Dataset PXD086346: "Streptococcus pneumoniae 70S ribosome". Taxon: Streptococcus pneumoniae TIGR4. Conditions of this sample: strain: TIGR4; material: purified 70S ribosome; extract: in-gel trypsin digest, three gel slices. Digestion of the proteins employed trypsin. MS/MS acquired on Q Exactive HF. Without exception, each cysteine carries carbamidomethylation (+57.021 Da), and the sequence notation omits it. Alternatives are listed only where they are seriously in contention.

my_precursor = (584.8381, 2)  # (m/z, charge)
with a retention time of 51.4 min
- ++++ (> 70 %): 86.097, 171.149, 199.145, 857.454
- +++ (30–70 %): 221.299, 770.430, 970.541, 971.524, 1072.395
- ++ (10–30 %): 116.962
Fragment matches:
mz,ion
770.430,y8
857.454,y9
970.541,y10
199.145,b2
171.149,a2
86.097,imm L/I
Candidate: VVLSGGPELAAR
Reliability: 0.90
Modified residues: none
Formula: C51H89N15O16
Monoisotopic mass: 1167.6612 Da
Precursor mass error: +0.4 ppm
Bond coverage: 3 of 11
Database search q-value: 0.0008
From protein: ABC transporter, ATP-binding protein (SP_0867, A0A0H2UPG7)
Organism: Streptococcus pneumoniae